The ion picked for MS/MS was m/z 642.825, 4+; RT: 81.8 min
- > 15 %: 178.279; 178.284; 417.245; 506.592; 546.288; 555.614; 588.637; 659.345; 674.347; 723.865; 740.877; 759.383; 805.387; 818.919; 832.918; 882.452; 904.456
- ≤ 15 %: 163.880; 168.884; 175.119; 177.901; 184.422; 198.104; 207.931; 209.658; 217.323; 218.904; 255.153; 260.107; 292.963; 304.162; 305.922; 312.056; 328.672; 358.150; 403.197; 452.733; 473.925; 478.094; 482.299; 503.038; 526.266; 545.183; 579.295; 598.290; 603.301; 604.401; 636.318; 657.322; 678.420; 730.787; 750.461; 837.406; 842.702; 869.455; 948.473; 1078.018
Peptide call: KYNDIREGDILEAFVMQEIER
Posterior probability: 99%
PTMs: none; Explained intensity: 58%; Backbone bonds with an ion: 10 of 20; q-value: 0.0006; Species: Bacillus subtilis; Observed mass: 2567.271 Da; Order not fixed by the main ion series: K1-L11
Peak assignments:
| m/z | ion |
|---|---|
| 175.119 | y1 |
| 260.107 | internal-MQ |
| 304.162 | y2 |
| 328.672 | y5-18^2+ |
| 403.197 | y6^2+ |
| 417.245 | y3 |
| 452.733 | y7^2+ |
| 506.592 | b13^3+ |
| 526.266 | y8^2+ |
| 546.288 | y4 |
| 555.614 | b14^3+ |
| 588.637 | b15^3+ |
| 657.322 | y5-17 |
| 659.345 | b11^2+ |
| 674.347 | y5 |
| 723.865 | b12^2+ |
| 759.383 | b13^2+ |
| 805.387 | y6 |
| 832.918 | b14^2+ |
| 882.452 | b15^2+ |
| 904.456 | y7 |

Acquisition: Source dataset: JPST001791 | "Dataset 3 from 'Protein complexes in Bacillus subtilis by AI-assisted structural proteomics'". Species sampled: Bacillus subtilis subsp. subtilis str. 168. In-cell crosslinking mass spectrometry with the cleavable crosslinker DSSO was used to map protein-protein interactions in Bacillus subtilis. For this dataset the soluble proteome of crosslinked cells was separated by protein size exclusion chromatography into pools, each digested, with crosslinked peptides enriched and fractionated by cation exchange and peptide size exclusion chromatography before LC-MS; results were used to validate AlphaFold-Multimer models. Sample conditions: strain: 168; material: cells, soluble proteome; treatment: in-cell crosslinking with DSSO; extract: crosslinked peptides enriched by cation exchange and size exclusion chromatography. Peptides were generated by digestion with trypsin. Instrument = Orbitrap Fusion Lumos.